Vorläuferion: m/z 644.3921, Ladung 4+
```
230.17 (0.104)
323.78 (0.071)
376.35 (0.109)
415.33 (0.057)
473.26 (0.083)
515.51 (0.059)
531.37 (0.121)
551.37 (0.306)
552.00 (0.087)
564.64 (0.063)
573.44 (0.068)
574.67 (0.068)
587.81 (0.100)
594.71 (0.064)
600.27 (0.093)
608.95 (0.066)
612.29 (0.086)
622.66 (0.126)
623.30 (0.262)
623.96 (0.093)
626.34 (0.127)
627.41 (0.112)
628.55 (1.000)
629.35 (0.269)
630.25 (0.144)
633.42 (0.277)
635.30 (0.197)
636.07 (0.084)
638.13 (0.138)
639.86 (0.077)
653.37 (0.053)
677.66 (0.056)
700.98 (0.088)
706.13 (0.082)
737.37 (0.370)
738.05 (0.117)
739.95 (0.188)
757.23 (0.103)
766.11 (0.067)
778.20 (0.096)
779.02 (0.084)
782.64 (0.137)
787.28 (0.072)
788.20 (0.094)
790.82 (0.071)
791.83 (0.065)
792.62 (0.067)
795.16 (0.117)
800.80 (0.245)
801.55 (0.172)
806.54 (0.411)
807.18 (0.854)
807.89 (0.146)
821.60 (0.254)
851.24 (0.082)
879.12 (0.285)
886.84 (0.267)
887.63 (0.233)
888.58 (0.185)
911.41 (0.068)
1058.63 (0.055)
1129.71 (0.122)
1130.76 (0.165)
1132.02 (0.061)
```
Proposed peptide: (+229.16)-QTGK(+229.16)TSIAIDTIINQK(+229.16)R
Match probability: 99%
Not ruled out: n/a
Theoretical neutral mass: 2573.5473 Da; Intensity explained: 16%; Cleavages seen: 8 of 16; Observed mass: 2573.539 Da; Order not fixed by the main ion series: G3-S6, I12-R17
Explained peaks:
y7 2+ 551.37
y8 2+ +D 608.95
y10 2+ +AI 700.98
y15 2+ 1058.63
y16 3+ +T 739.95
b6 2+ 531.37
b7 2+ +I 587.81
b8 2+ +A 623.30
b10 2+ +ID 737.37
b11 2+ +T 788.20

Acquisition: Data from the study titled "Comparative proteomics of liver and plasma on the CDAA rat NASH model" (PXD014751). The sample was prepared from Rattus norvegicus. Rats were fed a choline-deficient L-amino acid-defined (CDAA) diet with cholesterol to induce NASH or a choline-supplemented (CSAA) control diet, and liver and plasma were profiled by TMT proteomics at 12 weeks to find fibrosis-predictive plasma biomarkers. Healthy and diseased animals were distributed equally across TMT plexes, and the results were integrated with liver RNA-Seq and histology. Experimental condition: strain: Han Wistar (RjHan:WI); time: 12 weeks on diet; diet: CDAA and CSAA animals mixed in one TMT plex. Digestion was done with trypsin. Spectra from Orbitrap Fusion Lumos, fragmentation method CID. Low-resolution MS/MS; allow 0.5 m/z on fragment masses.